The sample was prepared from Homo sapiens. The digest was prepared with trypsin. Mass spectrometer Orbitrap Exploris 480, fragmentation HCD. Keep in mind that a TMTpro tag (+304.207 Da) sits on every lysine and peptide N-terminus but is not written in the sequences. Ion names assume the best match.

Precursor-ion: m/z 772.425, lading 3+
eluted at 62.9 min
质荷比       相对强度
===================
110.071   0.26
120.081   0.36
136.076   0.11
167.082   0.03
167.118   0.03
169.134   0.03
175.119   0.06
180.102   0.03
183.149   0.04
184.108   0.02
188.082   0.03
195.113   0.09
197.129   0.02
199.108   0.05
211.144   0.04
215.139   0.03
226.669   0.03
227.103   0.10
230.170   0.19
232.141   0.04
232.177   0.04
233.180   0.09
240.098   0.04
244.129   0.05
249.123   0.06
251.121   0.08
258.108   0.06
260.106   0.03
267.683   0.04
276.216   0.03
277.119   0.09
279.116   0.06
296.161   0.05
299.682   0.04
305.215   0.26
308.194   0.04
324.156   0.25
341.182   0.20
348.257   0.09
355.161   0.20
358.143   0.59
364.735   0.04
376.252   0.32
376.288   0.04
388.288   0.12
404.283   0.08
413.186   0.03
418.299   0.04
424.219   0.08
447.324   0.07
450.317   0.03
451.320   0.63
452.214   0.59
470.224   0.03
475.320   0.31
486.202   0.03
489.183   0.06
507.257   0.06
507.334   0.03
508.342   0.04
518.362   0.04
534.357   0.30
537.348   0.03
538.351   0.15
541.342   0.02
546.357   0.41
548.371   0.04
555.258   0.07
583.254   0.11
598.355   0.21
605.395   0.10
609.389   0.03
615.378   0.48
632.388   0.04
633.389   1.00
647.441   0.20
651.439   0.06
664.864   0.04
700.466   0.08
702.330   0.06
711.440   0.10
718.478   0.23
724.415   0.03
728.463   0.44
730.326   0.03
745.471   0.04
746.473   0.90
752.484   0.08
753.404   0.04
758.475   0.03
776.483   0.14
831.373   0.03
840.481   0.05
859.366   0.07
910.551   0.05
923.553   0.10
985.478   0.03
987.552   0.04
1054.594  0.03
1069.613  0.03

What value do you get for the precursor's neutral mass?
Take the m/z, subtract 1.00728, multiply what remains by 3, and you get 2314.253 Da.

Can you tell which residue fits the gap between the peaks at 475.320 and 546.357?
The peaks are 71.037 apart, matching alanine (A) with residue mass 71.037.

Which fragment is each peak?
{"451.320": "y1 +K", "598.355": "y2 +M(+15.99)", "299.682": "y2 2+", "711.440": "y3 +L", "840.481": "y4 +E", "987.552": "y5 +F", "376.252": "b1 +A", "475.320": "b2 +V", "546.357": "b3 +A", "633.389": "b4 +S", "746.473": "b5 +L", "1069.613": "b8 +PPE", "534.357": "y2-CH4SO", "267.683": "y2-CH4SO 2+", "647.441": "y3-CH4SO", "776.483": "y4-CH4SO", "923.553": "y5-CH4SO", "1054.594": "y6-CH4SO", "615.378": "b4-H2O", "728.463": "b5-H2O", "348.257": "a1", "447.324": "a2", "518.362": "a3", "605.395": "a4", "718.478": "a5", "167.118": "internal PP-CO", "183.149": "internal LP-CO", "195.113": "internal PP", "199.108": "internal PE-CO", "211.144": "internal LP", "227.103": "internal PE", "240.098": "internal EQ-H2O", "249.123": "internal FE-CO", "251.121": "internal MF-CO", "258.108": "internal EQ", "260.106": "internal QM", "277.119": "internal FE", "279.116": "internal MF", "324.156": "internal PPE", "355.161": "internal PEQ", "452.214": "internal PPEQ", "486.202": "internal PEQM", "583.254": "internal PPEQM", "730.326": "internal PPEQMF", "120.081": "Imm-F", "305.215": "whole tag"}

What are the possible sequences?
AVASLPPEQMFELM(+15.99)K
Chance of being right: 99%